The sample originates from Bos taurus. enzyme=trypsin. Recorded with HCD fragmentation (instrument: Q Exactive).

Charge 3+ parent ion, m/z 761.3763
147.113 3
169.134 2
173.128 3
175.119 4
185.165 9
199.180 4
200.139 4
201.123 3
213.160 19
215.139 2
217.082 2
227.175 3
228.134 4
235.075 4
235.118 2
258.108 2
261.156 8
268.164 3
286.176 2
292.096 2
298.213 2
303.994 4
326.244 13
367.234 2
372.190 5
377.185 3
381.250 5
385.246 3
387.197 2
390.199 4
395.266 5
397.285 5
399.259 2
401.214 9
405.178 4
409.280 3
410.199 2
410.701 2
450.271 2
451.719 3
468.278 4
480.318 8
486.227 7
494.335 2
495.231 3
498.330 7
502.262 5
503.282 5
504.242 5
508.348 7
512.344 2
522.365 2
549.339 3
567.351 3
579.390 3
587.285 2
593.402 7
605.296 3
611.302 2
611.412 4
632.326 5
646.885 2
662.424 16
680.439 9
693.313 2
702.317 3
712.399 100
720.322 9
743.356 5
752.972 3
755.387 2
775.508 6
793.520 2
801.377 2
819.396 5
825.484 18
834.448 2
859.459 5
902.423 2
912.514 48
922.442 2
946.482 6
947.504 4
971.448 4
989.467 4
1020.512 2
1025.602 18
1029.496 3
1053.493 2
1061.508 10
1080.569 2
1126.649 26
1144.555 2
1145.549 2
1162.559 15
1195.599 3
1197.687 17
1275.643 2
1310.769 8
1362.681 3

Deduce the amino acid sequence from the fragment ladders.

The precursor appears at m/z 761.3763 with charge 3+; its neutral mass is 2281.107 Da.

y ladder, read from the C-terminal end, beginning with water plus a proton (19.018):
y1 147.113: +128.095 = K
y2 261.156: +114.043 = N
y3 390.199: +129.043 = E
y4 503.282: +113.083 = L/I
y5 632.326: +129.044 = E
y7 859.459: +227.133 = possibly A + R, or L/I + N, or Q + V (order not shown)
y8 946.482: +87.023 = S
y9 1061.508: +115.026 = D
y10 1162.559: +101.051 = T
y11 1275.643: +113.084 = L/I
y12 1362.681: +87.038 = S
Mass difference, last y ion to MH+: 919.43 = an open gap

Here is the b series, read from the N-terminus and starting from a proton (1.007):
b2 235.075: +234.068 = possibly M(+15.99) + S (order not shown)
b3 292.096: +57.021 = G
b4 405.178: +113.082 = L/I
b6 605.296: +200.118 = possibly L/I + S, or T + V (order not shown)
b7 720.322: +115.026 = D
b8 819.396: +99.074 = V

Between the cleavages of b 819.396 and y 1362.681, by the precursor mass: 101.04 = T

Partial sequence: [gap 234.068]GL[gap 200.118]DVTSLTDS[gap 227.133]ELENK. I and L are not distinguished.

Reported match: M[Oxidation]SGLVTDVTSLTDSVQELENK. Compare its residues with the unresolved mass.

- M[Oxidation]S: calculated 234.067, observed 234.068
- VT: calculated 200.116, observed 200.118
- VQ: calculated 227.127, observed 227.133
Whole peptide: calculated 2281.100 Da, measured 2281.107.

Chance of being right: 99%
Ion assignments: y1 at 147.113 | y2 at 261.156 | y3 at 390.199 | y4 at 503.282 | y5 at 632.326 | y7 at 859.459 | y8 at 946.482 | y9 at 1061.508 | y10 at 1162.559 | y11 at 1275.643 | y12 at 1362.681 | b2 at 235.075 | b3 at 292.096 | b4 at 405.178 | b6 at 605.296 | b7 at 720.322 | b8 at 819.396 | y3-H2O at 372.190 | y6-NH3 at 743.356 | y10-H2O at 1144.555 | b6-H2O at 587.285 | b7-H2O at 702.317 | b8-H2O at 801.377 | b9-H2O at 902.423 | b10-H2O at 989.467 | a4 at 377.185 | y10-H2O iso1 at 1145.549
Likely also present: VLLATLSIPITPER [z=2] - y1 at 175.119 | b2 at 213.160 | b3 at 326.244 | y3 at 401.214 | b5 at 498.330 | y4 at 502.262 | b6 at 611.412 | y6 at 712.399 | y7 at 825.484 | y8 at 912.514 | y9 at 1025.602 | y10 at 1126.649 | y11 at 1197.687 | y12 at 1310.769